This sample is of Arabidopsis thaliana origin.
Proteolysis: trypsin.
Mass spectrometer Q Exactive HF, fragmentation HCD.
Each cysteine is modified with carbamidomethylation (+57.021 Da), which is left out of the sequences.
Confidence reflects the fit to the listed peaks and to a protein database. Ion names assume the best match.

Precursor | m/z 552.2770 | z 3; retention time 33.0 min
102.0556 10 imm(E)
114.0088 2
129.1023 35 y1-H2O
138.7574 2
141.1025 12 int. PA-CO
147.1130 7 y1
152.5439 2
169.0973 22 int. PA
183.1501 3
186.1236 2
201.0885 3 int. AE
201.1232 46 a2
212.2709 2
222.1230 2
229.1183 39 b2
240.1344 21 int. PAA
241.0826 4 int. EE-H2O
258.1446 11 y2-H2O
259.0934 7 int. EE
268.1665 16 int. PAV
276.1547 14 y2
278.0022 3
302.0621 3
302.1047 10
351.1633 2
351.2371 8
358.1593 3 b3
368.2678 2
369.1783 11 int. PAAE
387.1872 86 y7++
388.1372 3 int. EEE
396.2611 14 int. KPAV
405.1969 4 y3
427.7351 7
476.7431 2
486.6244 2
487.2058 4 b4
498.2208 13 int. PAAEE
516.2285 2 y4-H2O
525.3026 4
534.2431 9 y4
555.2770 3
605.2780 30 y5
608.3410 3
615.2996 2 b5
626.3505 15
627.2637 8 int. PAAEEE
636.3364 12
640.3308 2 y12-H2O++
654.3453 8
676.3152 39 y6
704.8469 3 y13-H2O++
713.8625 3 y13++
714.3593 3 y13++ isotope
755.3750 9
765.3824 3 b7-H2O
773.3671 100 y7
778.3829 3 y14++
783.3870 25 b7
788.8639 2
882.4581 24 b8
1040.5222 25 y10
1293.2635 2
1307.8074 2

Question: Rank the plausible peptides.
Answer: VEEEKPAVPAAEEEK
Confidence: confident, 99%

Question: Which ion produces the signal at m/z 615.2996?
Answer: Peak m/z 615.2996 -> b5: the first 5 residues (VEEEK), charge 1+.

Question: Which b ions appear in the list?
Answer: b2, b3, b4, b5, b7 and b8.